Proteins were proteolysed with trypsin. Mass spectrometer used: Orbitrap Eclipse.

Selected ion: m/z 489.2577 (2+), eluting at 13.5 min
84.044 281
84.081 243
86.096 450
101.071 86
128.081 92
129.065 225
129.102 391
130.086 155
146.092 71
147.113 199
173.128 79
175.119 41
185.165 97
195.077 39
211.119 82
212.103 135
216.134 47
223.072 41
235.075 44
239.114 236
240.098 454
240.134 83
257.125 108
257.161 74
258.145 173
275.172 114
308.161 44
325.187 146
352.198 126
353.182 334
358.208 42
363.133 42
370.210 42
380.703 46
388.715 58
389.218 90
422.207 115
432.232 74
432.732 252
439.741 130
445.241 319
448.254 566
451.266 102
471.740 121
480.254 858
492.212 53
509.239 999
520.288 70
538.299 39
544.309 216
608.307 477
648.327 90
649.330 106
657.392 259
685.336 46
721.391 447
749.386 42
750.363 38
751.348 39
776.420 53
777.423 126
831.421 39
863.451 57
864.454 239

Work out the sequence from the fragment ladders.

The precursor m/z of 489.2577 at charge 2+ translates to a neutral mass of 976.501 Da.

y ladder (C-terminus first), start = water + proton (19.018):
y1 147.113: +128.095 = K
y2 275.172: +128.059 = Q
y3 422.207: +147.035 = M(+15.99)
y4 509.239: +87.032 = S
y5 608.307: +99.068 = V
y6 721.391: +113.084 = L/I
Going from the last y ion to the whole peptide (MH+): 256.12 = a gap consistent with Q + Q

b series, read from the N-terminus, starting from a proton (1.007):
b2 257.125: +256.118 = a gap consistent with Q + Q
b3 370.210: +113.085 = L/I

From these steps alone: [256.118]LVSM[Oxidation]QK. L is written for L/I.

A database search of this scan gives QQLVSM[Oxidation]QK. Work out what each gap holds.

256.118: QQ, 256.117 by calculation
Peptide mass: 976.501 Da (calculated).

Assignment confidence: almost certain, 99%
Fragment assignments: immonium Q-NH3 (84.044) | immonium K-NH3 (84.081) | immonium L/I (86.096) | a1 (101.071) | y1-H2O (129.102) | y1-NH3 (130.086) | y1 (147.113) | int(SM[Oxidation]) (235.075) | b2-H2O (239.114) | b2-NH3 (240.098) | b2 (257.125) | y2-H2O (257.161) | y2-NH3 (258.145) | y2 (275.172) | b3-H2O (352.198) | b3-NH3 (353.182) | y3-CH4SO (358.208) | int(SM[Oxidation]Q) (363.133) | b3 (370.210) | y3 (422.207) | y4-CH4SO (445.241) | b4-H2O (451.266) | precursor-H2O++ (480.254) | y4-NH3 (492.212) | y4 (509.239) | b5-H2O (538.299) | y5-CH4SO (544.309) | y5 (608.307) | y6-CH4SO (657.392) | b6-H2O (685.336) | y6 (721.391)